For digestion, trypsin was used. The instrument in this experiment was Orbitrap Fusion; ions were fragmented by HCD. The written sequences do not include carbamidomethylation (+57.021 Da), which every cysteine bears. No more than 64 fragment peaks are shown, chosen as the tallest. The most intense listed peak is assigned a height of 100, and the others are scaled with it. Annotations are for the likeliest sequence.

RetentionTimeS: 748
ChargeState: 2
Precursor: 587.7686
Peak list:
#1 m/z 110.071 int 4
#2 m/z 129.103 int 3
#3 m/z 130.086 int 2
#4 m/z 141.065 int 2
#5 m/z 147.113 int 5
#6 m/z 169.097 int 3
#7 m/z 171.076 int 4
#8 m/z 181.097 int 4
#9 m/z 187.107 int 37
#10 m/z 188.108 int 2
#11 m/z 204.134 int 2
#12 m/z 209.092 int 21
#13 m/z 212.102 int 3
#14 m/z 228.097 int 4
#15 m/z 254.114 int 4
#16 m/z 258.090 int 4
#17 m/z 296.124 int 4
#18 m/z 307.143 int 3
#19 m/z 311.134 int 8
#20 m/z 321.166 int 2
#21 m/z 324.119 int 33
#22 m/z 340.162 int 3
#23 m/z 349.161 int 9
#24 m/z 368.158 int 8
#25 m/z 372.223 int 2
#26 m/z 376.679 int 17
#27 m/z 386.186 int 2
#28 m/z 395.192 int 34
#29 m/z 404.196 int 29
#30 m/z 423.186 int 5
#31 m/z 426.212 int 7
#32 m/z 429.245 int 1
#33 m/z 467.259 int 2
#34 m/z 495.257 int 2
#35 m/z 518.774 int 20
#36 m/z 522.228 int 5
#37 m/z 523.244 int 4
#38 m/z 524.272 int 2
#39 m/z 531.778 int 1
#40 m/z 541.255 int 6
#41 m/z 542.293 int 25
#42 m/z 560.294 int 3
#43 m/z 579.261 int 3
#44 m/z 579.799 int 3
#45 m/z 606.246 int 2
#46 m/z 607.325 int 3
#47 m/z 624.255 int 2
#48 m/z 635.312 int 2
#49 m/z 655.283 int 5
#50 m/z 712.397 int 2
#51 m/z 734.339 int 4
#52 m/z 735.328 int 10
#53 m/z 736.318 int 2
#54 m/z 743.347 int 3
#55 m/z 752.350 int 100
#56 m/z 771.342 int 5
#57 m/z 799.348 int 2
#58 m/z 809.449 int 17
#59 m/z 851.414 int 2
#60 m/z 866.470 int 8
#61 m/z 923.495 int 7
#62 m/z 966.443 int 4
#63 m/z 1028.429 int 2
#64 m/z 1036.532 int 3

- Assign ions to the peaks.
  110.071  imm. H
129.103  y1-H2O
130.086  y1-NH3
147.113  y1
181.097  a2
209.092  b2
212.102  PN internal
258.090  PC internal
296.124  a3
307.143  y2
324.119  b3
349.161  PNH internal
376.679  y6 2+
386.186  y3-H2O
395.192  a4
404.196  y3
423.186  b4
426.212  y7 2+
523.244  y9-H2O 2+
541.255  y4
579.261  parent-NH3 2+
606.246  PNHPC internal
735.328  y6-NH3
743.347  a7
752.350  y6
771.342  b7
851.414  y7
966.443  y8
1028.429  b9

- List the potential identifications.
  [Gln->pyro-Glu]-QPDVPNHPCK (prob. 99%)

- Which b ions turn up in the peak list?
  b2, b3, b4, b7 and b9.

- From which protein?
  Prolow-density lipoprotein receptor-related protein 1 (Lrp1, G3V928), residues 3287 to 3296.